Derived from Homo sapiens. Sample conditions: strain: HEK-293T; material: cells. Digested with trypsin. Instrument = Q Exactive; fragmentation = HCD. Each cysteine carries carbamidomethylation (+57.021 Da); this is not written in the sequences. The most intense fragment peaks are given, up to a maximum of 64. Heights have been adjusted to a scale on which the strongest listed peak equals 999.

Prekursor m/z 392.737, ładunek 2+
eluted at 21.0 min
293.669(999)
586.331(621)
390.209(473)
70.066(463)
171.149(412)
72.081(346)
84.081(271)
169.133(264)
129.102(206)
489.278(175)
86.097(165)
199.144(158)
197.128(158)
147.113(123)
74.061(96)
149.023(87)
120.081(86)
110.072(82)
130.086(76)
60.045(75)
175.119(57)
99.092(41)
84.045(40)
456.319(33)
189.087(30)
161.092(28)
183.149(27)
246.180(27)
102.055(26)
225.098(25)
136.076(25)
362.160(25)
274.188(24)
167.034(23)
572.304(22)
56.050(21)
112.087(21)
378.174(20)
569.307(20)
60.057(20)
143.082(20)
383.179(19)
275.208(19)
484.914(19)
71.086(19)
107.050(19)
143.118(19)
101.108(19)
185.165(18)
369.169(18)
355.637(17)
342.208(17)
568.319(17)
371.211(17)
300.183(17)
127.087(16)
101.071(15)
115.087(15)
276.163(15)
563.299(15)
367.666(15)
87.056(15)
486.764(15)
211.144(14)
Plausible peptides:
#1 VVPVGASR	95%
Modified residues: none; Formula: C34H61N11O10; Calculated mass: 783.4603 Da; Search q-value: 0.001; Protein: Suppressor of SWI4 1 homolog (PPAN, Q9NQ55); Protein positions: 201-208; Organism: Homo sapiens; Observed mass: 783.459 Da; Residues the ladder does not order: G5-S7
Peak assignments: [(60.045, "imm(S)"), (70.066, "imm(P)"), (72.081, "imm(V)"), (112.087, "imm(R-NH3)"), (169.133, "int VP-CO"), (171.149, "a2"), (175.119, "y1"), (197.128, "int VP"), (199.144, "b2"), (293.669, "y6++"), (390.209, "y4"), (489.278, "y5"), (568.319, "y6-H2O"), (569.307, "y6-NH3"), (586.331, "y6")]